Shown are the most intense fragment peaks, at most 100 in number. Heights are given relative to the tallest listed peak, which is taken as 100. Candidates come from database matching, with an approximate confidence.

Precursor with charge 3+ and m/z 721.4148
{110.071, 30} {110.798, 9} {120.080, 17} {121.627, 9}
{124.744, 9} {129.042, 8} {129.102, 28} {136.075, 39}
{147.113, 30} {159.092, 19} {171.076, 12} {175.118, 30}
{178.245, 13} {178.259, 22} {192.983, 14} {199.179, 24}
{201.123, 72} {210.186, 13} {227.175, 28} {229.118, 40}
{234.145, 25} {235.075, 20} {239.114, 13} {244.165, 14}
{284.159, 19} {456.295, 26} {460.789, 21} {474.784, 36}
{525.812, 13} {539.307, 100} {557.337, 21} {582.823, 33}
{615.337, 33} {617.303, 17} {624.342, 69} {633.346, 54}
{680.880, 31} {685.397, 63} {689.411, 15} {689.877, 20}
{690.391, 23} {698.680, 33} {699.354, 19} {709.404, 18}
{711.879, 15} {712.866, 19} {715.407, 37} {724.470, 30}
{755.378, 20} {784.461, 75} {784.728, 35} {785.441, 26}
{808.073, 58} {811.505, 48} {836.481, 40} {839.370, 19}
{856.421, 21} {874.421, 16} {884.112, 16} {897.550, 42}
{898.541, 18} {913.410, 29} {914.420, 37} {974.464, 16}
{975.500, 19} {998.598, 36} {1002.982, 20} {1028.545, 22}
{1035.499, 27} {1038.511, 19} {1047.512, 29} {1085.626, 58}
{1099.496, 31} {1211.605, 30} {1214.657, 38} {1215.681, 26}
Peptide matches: {"RLVELLSHESTLVQTPALR": "99%"}
Calculated monoisotopic mass: 2161.2219 Da | Precursor neutral mass: 2161.223 Da | Stretches of unproven order: R1-L6, P16-L18
Fragment assignments: immonium H (110.071); y1 (175.118); internal LL-CO (199.179); internal LS (201.123); internal LL (227.175); internal VE (229.118); y4 (456.295); b8++ (474.784); b9++ (539.307); y5 (557.337); b10++ (582.823); b11-H2O++ (624.342); b11++ (633.346); b12-H2O++ (680.880); y6 (685.397); b12++ (689.877); parent-H2O+++ (715.407); b6 (724.470); y7 (784.461); b7 (811.505); y8 (897.550); y9 (998.598); y10 (1085.626); y11 (1214.657)

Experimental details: Conditions of this sample: organism: Saccharomyces cerevisiae. enzyme=trypsin. Fragmentation: HCD.